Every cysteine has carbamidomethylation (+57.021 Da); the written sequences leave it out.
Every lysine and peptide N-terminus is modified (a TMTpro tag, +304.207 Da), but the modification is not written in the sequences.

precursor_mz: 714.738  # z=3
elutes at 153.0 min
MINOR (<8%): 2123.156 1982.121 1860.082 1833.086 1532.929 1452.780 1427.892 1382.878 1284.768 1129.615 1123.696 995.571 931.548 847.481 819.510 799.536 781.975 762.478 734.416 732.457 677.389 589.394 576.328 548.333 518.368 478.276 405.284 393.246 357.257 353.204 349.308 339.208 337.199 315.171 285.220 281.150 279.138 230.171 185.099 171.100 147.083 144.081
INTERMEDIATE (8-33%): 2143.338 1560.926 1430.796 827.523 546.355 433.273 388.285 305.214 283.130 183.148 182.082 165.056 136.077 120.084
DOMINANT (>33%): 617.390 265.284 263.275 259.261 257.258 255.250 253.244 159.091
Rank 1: QLAPIWDKLGETY - very strong
Molecular formula: C88[13C]14H158N18[15N]4O27; Bonds covered: 8 of 12; Neutral mass: 2141.192 Da; Order taken from the database: P4-I5, D7-K8, L9-E11
Interpreted peaks: immonium Y at 136.077 | immonium W at 159.091 | y1 at 182.082 | y2 at 283.130 | cleaved tag at 305.214 | a1 at 405.284 | b1 at 433.273 | a2 at 518.368 | b2 at 546.355 | a3 at 589.394 | b3 at 617.390 | internal KLGE at 732.457 | internal WDK at 734.416 | a5 at 799.536 | b5 at 827.523 | y7 at 1129.615 | b8 at 1560.926 | b11 at 1860.082

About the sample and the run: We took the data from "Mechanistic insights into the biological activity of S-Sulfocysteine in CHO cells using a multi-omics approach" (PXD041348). The sample analysed here came from Cricetulus griseus. The digesting enzyme was trypsin. Mass spectrometer used: timsTOF Pro.